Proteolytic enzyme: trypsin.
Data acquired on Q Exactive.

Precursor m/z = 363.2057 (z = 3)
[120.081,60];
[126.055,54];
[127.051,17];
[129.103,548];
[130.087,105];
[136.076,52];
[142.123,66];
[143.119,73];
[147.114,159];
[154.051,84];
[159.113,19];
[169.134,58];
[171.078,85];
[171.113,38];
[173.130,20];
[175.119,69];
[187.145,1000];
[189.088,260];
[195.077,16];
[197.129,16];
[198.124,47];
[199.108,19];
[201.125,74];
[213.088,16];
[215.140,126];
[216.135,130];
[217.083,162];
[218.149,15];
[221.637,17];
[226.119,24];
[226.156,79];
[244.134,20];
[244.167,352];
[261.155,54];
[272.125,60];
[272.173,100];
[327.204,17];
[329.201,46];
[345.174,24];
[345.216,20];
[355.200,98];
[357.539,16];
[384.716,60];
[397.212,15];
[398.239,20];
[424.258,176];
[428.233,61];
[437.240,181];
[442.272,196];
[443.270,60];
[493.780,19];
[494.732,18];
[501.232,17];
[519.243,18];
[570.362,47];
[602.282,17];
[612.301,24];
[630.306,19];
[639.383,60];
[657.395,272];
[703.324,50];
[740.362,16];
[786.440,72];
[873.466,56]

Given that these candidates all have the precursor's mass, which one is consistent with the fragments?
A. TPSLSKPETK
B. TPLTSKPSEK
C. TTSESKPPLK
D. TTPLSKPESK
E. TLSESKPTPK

Choice E, TLSESKPTPK. b and y ion matches: 3 for A, 3 for B, 2 for C, 2 for D and 13 for E.

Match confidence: 99%
Fragment matches:
| m/z | ion |
|---|---|
| 129.10 | y1-H2O |
| 130.09 | y1-NH3 |
| 147.11 | y1 |
| 171.11 | internal PT-CO |
| 173.13 | internal LS-CO |
| 187.15 | a2 |
| 189.09 | internal SE-CO |
| 197.13 | b2-H2O |
| 198.12 | internal SK-H2O |
| 199.11 | internal PT |
| 201.13 | internal LS |
| 215.14 | b2 |
| 216.14 | internal SK |
| 217.08 | internal SE |
| 221.64 | y4++ |
| 226.16 | y2-H2O |
| 244.17 | y2 |
| 327.20 | y3-H2O |
| 329.20 | y6++ |
| 345.22 | y3 |
| 384.72 | y7-H2O++ |
| 424.26 | y4-H2O |
| 428.23 | y8-H2O++ |
| 437.24 | y8++ |
| 442.27 | y4 |
| 493.78 | y9++ |
| 570.36 | y5 |
| 639.38 | y6-H2O |
| 657.40 | y6 |
| 786.44 | y7 |
| 873.47 | y8 |